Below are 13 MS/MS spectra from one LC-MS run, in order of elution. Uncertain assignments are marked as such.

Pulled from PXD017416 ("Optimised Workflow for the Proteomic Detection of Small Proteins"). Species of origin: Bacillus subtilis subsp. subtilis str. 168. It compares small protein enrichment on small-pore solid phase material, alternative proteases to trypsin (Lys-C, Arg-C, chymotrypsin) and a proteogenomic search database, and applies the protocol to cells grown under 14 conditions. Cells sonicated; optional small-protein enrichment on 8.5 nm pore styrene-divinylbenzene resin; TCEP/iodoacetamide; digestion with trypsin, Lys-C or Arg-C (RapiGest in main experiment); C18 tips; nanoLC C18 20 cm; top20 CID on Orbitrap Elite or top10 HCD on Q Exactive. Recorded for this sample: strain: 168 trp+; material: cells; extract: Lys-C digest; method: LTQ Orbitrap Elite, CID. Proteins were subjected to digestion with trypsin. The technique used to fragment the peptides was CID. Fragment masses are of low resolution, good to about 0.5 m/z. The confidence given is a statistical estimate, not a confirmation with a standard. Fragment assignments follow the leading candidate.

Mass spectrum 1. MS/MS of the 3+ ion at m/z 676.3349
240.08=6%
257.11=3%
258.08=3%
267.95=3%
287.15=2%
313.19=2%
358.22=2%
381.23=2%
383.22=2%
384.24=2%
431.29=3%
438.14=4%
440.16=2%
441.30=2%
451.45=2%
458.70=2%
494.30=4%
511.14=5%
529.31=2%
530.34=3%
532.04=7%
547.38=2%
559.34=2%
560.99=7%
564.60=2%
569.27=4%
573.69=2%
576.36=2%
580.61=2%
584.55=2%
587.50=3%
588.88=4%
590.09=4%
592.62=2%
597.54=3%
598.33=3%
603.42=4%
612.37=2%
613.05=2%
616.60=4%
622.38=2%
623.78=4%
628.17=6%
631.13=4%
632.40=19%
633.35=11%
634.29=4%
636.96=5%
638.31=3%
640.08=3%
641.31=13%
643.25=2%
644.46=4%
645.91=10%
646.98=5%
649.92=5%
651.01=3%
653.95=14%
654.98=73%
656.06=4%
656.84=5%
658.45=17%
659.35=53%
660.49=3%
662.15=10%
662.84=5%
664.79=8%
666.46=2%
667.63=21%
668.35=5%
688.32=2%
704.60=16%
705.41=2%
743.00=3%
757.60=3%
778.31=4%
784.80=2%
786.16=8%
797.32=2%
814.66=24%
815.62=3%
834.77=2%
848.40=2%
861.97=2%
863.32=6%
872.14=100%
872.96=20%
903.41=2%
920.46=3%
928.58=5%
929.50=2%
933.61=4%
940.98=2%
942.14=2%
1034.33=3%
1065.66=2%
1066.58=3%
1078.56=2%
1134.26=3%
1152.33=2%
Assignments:
y4+	494.30
b12-H2O++	645.91
y12++	653.95
b12++	654.98
y13++	704.60
y15++	814.66
y16++	872.14
b10+	1065.66
Best hit: K[Carbamyl]IDGYTSVGTRSQPSMEK [50%]; [Carbamyl]-KIDGYTSVGTRSQPSMEK [40%]
The doubt is over which residue is modified.

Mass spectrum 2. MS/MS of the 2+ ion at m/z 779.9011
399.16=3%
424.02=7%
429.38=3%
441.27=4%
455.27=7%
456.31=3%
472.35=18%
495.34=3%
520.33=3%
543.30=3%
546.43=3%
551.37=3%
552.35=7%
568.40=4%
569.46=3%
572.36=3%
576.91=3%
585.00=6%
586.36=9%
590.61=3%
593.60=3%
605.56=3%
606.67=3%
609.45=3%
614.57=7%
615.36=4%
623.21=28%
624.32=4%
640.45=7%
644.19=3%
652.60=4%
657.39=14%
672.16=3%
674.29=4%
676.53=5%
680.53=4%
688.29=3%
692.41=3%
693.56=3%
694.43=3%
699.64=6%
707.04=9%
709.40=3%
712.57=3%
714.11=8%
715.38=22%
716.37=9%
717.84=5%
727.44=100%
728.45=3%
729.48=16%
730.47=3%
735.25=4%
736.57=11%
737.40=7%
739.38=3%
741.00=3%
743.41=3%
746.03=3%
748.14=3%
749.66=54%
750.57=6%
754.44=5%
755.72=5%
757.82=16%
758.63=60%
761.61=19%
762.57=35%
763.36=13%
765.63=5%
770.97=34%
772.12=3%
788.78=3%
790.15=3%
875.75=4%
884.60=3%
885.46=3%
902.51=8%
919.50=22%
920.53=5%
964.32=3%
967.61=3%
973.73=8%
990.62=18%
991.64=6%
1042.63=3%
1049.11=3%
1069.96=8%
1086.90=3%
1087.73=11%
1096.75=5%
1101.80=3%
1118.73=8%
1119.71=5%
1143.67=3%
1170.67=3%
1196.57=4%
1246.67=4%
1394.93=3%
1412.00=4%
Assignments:
b4+	441.27
y4+	472.35
b5-H2O+	551.37
b5-NH3+	552.35
y5-H2O+	568.40
y5+	586.36
y6+	657.39
b13++ or y13-H2O++	707.04
y7-H2O+	754.44
precursor-H2O++	770.97
b8+	902.51
y8+	919.50
y8+ 13C	920.53
y9+	990.62
y9+ 13C	991.64
b10+	1087.73
y11+	1246.67
Best hit: QALQQAFDANPGK[Carbamyl]K [80%]; QALQQAFDANPGKK[Carbamyl] [5%]
The doubt is over which residue is modified.

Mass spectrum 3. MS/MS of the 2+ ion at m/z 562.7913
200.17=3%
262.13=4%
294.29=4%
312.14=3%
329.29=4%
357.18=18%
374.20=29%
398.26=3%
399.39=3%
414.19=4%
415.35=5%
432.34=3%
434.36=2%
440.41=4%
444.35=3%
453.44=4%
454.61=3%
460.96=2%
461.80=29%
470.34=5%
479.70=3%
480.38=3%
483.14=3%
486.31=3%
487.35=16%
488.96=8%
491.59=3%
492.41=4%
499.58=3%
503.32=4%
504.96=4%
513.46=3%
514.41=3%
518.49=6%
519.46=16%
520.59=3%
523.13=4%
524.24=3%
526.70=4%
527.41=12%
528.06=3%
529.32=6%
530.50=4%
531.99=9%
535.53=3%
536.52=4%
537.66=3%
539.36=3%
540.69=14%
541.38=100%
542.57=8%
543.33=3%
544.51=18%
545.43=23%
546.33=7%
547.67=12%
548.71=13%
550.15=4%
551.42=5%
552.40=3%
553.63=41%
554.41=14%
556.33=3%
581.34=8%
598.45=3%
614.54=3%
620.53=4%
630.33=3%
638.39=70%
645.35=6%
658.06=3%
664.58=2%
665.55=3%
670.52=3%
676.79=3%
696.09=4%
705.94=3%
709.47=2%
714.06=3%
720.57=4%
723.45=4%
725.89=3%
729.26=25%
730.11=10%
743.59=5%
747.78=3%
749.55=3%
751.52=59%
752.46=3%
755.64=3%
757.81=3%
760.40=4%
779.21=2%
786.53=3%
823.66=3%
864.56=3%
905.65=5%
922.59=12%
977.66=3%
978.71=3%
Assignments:
y2+	294.29
b3-NH3+	357.18
b3+	374.20
y8++	461.80
b4-NH3+	470.34
y4+	480.38
b4+	487.35
y9++ or b5-NH3+	527.41
b5+	544.51
precursor-H2O++	553.63
y5+	581.34
y6+	638.39
b6+	645.35
y7+	751.52
y7+ 13C	752.46
b7+	760.40
y8+	922.59
Best hit: AMK[Carbamyl]IGTDAFK [90%]

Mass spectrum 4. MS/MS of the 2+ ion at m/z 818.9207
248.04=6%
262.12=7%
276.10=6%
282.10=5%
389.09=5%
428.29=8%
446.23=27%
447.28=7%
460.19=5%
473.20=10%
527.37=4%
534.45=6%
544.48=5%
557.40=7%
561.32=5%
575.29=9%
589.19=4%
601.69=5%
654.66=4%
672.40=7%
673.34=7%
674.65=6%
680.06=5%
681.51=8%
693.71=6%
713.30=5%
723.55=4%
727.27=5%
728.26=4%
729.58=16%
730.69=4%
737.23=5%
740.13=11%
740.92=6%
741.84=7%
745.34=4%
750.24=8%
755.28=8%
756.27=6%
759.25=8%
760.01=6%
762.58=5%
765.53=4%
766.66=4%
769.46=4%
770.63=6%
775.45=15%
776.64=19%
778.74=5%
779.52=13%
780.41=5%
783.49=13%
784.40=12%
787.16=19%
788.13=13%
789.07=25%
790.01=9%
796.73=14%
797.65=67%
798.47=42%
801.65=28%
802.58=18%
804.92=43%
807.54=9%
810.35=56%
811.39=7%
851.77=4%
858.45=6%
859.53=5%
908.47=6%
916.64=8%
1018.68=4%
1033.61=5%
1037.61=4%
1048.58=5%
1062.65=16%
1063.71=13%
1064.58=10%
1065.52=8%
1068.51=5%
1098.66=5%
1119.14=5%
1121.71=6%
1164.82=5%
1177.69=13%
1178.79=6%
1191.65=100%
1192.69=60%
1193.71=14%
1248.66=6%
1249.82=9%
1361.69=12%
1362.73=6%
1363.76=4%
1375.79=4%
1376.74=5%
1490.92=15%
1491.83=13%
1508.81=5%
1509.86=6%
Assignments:
y2+	262.12
b2+	276.10
y4-H2O+	428.29
y4+	446.23
y4+ 13C	447.28
b4+	460.19
y5-H2O+	557.40
y5+	575.29
y12++	681.51
b6+	729.58
b6+ 13C	730.69
y13++	755.28
y7+	779.52
y7+ 13C	780.41
precursor-H2O++	810.35
b7+	858.45
y8+	908.47
b9+	1062.65
b9+ 13C	1063.71
y10+	1177.69
y10+ 13C	1178.79
b10+	1191.65
b10+ 13C	1192.69
y11+	1248.66
y12+	1361.69
y12+ 13C	1362.73
b12+	1375.79
b13+ or y13-H2O+	1490.92
y13+	1508.81
y13+ 13C	1509.86
Best hit: [Carbamidomethyl]-AFIALREGFEPSDK [75%]

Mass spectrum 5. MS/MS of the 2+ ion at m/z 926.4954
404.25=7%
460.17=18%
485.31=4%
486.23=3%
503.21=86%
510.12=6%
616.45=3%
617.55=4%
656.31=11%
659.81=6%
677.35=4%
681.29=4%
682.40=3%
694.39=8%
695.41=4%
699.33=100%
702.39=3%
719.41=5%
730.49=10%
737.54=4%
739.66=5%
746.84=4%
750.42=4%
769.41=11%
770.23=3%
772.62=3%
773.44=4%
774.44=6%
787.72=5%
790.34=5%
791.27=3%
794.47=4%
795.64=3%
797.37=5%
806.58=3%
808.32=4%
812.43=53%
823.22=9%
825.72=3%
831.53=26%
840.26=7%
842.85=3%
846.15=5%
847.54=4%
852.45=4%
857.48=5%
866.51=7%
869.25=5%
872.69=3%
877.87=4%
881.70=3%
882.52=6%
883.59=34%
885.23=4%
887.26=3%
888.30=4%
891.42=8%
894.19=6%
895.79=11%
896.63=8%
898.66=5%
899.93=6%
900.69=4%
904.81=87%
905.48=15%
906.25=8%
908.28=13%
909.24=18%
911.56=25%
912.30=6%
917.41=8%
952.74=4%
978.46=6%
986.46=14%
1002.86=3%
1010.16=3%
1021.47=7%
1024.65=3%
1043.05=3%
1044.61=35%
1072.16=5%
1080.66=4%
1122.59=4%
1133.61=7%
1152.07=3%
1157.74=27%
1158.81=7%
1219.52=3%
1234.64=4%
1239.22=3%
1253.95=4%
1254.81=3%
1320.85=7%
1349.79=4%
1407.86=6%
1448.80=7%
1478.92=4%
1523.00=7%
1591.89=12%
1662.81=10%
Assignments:
y4+	404.25
y5-H2O+	485.31
y5+	503.21
y6+	616.45
b6-H2O+	677.35
y7+	730.49
b7-H2O+	790.34
b7+	808.32
y8+	831.53
b8-NH3+	905.48
b9+	1021.47
y10+	1044.61
b10+	1122.59
y11+	1157.74
y11+ 13C	1158.81
b11-NH3+	1219.52
y12+	1320.85
b12+	1349.79
y13+	1407.86
b13+	1448.80
Best hit: [Carbamyl]-ASKDSYLNVTNIVSVAK [70%]; ASK[Carbamyl]DSYLNVTNIVSVAK [10%]
The doubt is over which residue is modified.

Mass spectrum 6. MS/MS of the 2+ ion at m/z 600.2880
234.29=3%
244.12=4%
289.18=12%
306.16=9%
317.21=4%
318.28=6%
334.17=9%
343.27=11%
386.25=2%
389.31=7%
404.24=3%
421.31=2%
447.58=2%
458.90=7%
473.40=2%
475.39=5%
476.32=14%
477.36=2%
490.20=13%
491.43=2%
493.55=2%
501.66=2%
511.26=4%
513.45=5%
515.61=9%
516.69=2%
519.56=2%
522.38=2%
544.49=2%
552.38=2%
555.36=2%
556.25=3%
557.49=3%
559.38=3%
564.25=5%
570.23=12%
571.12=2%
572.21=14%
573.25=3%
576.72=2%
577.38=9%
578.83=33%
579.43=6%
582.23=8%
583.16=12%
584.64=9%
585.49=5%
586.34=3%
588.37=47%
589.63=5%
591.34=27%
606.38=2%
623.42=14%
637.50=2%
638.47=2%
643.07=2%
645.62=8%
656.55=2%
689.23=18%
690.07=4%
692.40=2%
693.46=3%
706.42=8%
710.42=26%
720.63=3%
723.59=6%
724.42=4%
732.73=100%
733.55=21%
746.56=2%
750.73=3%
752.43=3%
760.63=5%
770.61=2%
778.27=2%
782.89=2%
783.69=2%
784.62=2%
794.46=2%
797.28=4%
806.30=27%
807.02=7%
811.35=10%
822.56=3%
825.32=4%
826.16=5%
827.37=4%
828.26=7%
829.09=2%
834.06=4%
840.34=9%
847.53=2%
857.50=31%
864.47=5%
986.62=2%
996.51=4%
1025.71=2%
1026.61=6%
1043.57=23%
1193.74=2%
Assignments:
y3+	318.28
b3+	343.27
y4+	389.31
y5+	476.32
y5+ 13C	477.36
b4+	490.20
b5-H2O+	559.38
b5+	577.38
precursor-H2O++	591.34
y6-NH3+	606.38
y6+	623.42
y7-H2O+	692.40
b6-H2O+	706.42
y7+	710.42
b6+	724.42
b7+	811.35
y8+	857.50
b8-H2O+	864.47
y9+	986.62
b9+	996.51
y10+	1043.57
Best hit: [Carbamyl]-IGEFSFSANGK [90%]

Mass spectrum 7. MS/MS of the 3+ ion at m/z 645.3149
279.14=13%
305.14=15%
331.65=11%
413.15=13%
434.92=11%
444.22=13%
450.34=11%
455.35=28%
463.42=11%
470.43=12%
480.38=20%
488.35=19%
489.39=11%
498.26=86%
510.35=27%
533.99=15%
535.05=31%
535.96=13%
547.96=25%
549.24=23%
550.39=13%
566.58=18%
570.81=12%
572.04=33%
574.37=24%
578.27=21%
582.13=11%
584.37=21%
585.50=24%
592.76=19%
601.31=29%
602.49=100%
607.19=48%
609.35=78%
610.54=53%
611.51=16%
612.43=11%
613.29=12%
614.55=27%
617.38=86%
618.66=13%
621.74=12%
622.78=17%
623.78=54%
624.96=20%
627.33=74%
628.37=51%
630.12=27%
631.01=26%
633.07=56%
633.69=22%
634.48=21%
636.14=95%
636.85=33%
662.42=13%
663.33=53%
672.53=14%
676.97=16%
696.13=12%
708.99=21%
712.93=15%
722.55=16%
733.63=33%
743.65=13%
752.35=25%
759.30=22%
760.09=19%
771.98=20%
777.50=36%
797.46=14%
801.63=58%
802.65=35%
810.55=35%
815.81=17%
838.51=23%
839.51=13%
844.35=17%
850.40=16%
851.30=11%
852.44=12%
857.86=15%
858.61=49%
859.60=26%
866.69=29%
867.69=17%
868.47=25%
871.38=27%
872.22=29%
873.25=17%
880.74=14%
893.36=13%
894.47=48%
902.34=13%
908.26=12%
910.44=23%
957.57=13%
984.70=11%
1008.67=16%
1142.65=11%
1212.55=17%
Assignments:
b7++	434.92
y4+	510.35
y9++ or b9-H2O++	533.99
b10++	607.19
y5+	609.35
b11++	663.33
b12++	712.93
y6+	722.55
b13++	777.50
b6+	797.46
y13++	810.55
y7+ or b7-H2O+	850.40
b7+	868.47
b15++	894.47
b10+	1212.55
Best hit: [Carbamyl]-GDVYRYATDQIVEYAK [85%]

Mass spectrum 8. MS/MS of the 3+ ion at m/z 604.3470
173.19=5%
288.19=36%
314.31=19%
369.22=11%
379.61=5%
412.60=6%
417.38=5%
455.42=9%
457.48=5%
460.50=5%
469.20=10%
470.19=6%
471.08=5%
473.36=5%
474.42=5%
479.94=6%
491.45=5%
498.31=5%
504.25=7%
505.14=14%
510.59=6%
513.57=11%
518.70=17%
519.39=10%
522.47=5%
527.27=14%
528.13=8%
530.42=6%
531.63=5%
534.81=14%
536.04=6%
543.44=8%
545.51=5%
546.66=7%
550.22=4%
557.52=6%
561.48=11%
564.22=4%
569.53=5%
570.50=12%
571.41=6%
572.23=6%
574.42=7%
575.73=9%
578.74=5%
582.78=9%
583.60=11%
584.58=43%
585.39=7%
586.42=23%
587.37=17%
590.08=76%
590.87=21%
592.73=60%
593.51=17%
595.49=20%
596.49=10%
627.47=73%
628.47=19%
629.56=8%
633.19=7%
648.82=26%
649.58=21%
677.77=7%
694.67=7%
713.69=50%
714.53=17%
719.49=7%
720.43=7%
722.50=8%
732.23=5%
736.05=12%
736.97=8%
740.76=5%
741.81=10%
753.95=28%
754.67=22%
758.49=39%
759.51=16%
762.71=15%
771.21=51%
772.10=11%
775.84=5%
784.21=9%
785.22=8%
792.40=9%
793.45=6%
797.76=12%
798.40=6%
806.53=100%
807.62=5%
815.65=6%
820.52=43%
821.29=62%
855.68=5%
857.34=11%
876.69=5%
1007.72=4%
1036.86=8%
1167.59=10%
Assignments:
y2+	288.19
y5++	314.31
b3-NH3+	369.22
y3+	417.38
b4-NH3+	498.31
b9++	527.27
y4+	530.42
y10++ or b10++	592.73
y5+	627.47
y11++	648.82
y12++	713.69
y6+	758.49
y6+ 13C	759.51
b13++	762.71
y13++	771.21
y14++	820.52
Best hit: K[Carbamyl]VDELGRIVMPIELR [60%]; [Carbamyl]-KVDELGRIVMPIELR [30%]
The doubt is over which residue is modified.

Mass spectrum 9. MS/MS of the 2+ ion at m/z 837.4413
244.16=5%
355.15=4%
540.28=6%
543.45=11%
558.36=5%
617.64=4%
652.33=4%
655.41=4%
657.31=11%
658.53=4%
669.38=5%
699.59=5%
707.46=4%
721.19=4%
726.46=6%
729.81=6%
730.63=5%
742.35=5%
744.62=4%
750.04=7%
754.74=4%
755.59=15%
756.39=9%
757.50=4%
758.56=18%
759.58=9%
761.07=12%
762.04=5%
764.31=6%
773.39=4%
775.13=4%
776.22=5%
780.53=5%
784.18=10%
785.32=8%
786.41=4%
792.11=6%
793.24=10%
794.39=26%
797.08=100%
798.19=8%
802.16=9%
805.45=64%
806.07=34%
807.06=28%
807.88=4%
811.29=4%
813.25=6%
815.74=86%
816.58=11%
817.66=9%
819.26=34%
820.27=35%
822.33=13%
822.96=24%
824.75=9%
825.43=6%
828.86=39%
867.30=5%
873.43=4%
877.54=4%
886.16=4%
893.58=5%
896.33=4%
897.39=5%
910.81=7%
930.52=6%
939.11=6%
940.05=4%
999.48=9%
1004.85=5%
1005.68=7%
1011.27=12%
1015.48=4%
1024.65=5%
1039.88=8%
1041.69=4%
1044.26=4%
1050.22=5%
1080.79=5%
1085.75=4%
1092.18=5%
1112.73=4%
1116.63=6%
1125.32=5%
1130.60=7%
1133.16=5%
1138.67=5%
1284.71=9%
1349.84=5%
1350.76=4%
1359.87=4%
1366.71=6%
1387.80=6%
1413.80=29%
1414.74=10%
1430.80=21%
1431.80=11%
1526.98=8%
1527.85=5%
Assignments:
y2+	244.16
y3-H2O+	355.15
b5-NH3+	652.33
b5+	669.38
b6-NH3+	780.53
precursor-H2O++	828.86
y7+	877.54
b7-NH3+	893.58
b8-NH3+	1024.65
b8+	1041.69
b10-NH3+	1284.71
b11-NH3+	1413.80
b11-NH3+ 13C	1414.74
b11+	1430.80
b11+ 13C	1431.80
Best hit: [Carbamyl]-RNEILQLMM[Oxidation]IEPK [20%]; [Carbamyl]-RNEILQLM[Oxidation]MIEPK [5%]
The doubt is over which residue is modified.

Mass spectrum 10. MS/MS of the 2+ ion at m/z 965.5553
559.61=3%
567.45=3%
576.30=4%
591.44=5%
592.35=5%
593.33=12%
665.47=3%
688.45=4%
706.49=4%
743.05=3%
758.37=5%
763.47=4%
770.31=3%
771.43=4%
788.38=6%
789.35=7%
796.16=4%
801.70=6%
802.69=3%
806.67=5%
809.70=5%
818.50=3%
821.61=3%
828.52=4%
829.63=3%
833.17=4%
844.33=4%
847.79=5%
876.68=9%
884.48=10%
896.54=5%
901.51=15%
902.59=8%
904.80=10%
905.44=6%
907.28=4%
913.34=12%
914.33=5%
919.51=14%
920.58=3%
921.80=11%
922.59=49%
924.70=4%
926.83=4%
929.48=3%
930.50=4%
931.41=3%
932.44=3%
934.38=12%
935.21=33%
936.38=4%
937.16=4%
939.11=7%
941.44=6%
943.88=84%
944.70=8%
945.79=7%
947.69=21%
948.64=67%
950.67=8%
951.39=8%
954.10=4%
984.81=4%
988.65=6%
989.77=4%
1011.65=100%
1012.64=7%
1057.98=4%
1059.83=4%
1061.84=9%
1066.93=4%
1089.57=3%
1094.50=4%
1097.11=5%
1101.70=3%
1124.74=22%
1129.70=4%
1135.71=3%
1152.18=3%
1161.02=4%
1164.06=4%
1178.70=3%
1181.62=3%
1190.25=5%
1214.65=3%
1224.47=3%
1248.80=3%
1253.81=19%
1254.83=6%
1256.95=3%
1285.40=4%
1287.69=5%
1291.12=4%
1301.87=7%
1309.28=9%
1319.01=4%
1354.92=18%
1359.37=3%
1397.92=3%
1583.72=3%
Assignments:
b5+	576.30
b7-H2O+	788.38
b7-NH3+	789.35
y8-H2O+	896.54
b8-H2O+	901.51
b8-H2O+ 13C	902.59
b8+	919.51
b8+ 13C	920.58
y9+	1011.65
y9+ 13C	1012.64
a10+	1101.70
y10+	1124.74
b10+	1129.70
y11+	1253.81
y11+ 13C	1254.83
y12+	1354.92
Best hit: FGLSK[Carbamyl]TEIPINQIVSIK [40%]; [Carbamyl]-FGLSKTEIPINQIVSIK [40%]
The doubt is over which residue is modified.

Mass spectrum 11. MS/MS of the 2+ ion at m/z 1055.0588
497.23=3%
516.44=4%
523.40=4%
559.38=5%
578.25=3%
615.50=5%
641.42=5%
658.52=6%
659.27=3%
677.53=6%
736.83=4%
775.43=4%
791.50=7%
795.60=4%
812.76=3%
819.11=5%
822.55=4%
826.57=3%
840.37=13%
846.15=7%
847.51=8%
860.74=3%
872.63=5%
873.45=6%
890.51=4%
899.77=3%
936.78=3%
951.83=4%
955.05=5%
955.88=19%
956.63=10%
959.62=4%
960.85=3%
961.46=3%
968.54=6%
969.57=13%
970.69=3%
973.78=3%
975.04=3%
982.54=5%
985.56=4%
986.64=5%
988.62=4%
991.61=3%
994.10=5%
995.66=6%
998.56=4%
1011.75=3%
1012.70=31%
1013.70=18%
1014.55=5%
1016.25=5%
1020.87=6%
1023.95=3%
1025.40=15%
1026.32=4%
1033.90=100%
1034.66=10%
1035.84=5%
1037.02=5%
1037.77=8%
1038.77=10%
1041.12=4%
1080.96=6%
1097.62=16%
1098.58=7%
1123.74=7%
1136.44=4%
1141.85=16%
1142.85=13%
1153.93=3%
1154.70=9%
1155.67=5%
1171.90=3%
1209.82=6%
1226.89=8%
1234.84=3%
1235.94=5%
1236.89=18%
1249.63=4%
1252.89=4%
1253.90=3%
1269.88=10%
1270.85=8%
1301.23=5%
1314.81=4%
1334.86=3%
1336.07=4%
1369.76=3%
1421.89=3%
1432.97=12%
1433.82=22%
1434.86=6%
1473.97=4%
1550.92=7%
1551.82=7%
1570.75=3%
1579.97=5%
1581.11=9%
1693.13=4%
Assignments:
y5+	658.52
b6+	677.53
b7-H2O+	822.55
b7+	840.37
y8+	955.88
b8+	968.54
y9+	1012.70
y9+ 13C	1013.70
b9+	1097.62
b9+ 13C	1098.58
y10-H2O+	1123.74
y10+	1141.85
y10+ 13C	1142.85
b10+	1154.70
b10+ 13C	1155.67
y11-NH3+	1252.89
y11-NH3+ 13C	1253.90
y11+	1269.88
y11+ 13C	1270.85
y12+	1432.97
b13-H2O+	1433.82
b14+	1550.92
b14+ 13C	1551.82
y13+	1579.97
y14+	1693.13
Best hit: VGMELFYQEGPSIVK[Carbamyl]QLK [90%]

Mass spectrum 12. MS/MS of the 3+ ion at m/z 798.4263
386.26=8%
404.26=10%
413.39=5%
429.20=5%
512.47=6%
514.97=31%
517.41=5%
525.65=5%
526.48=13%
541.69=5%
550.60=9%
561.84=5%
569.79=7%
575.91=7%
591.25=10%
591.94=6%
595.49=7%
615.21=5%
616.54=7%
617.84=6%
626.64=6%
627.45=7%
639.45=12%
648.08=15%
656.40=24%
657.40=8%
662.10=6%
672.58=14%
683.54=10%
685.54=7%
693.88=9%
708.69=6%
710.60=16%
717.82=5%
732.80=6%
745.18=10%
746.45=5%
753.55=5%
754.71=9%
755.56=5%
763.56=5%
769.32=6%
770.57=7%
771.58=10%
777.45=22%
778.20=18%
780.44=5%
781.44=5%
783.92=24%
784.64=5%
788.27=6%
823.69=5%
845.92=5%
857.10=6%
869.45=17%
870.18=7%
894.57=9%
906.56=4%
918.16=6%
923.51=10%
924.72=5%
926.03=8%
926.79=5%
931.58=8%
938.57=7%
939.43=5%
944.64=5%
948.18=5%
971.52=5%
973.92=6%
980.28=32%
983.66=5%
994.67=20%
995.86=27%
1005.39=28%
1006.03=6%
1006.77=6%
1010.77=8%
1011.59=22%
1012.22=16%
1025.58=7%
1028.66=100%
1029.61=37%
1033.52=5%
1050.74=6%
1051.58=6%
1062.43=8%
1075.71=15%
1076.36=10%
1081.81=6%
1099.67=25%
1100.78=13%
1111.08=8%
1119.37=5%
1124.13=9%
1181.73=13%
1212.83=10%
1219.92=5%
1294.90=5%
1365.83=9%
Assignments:
y3-H2O+ or b7++	386.26
y3+	404.26
b4+	429.20
y8++	514.97
y4+	517.41
y9++	550.60
b11++	591.25
y5+	616.54
b12++	648.08
b6+	656.40
b6+ 13C	657.40
b13++	683.54
y13++	763.56
b7+	771.58
y15++	869.45
y16++	926.03
y7+	931.58
b18++	995.86
y18++ or y8-NH3+	1011.59
y8+	1028.66
y8+ 13C	1029.61
y19++	1075.71
y9+	1099.67
y9+ 13C	1100.78
b20++	1124.13
b11+	1181.73
y10+	1212.83
b12+	1294.90
b13+	1365.83
Best hit: [Carbamyl]-TVQGNLDPSILLAPWEVIEQK [55%]

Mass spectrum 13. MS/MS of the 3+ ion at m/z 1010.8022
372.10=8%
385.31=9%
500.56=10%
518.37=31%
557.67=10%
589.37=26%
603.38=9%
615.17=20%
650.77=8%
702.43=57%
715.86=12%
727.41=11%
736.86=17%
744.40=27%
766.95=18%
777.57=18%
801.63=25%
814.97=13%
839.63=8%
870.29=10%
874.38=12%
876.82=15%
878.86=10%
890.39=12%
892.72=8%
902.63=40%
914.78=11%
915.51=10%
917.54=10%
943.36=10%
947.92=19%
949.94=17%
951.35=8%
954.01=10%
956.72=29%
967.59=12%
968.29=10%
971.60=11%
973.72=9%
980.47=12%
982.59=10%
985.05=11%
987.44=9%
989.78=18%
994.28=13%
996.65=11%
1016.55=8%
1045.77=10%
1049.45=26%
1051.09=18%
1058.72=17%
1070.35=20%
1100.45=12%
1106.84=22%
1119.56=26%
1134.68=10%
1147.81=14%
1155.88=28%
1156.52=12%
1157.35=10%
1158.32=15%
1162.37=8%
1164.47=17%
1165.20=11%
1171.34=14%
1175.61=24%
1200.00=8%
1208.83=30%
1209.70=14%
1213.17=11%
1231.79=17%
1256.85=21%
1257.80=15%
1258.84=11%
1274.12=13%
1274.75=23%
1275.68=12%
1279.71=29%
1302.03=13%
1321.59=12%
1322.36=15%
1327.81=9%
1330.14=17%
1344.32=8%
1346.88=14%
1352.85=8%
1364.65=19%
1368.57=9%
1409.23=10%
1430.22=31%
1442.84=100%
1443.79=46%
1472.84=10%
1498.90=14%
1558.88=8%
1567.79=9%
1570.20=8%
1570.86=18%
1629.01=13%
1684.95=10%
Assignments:
b4+	372.10
y4+	518.37
y5+	589.37
b6+	615.17
y6+	702.43
y7+	801.63
y14++	814.97
y8+	902.63
y17++	994.28
y20++	1158.32
b21++	1165.20
b11+	1175.61
y21++	1208.83
b12+	1274.75
b12+ 13C	1275.68
y11+	1279.71
y23++	1330.14
y12+ or b26++	1442.84
y14+	1629.01
Best hit: [Carbamyl]-EAAGNETAEQMVQSVYDDFTVIAEELK [55%]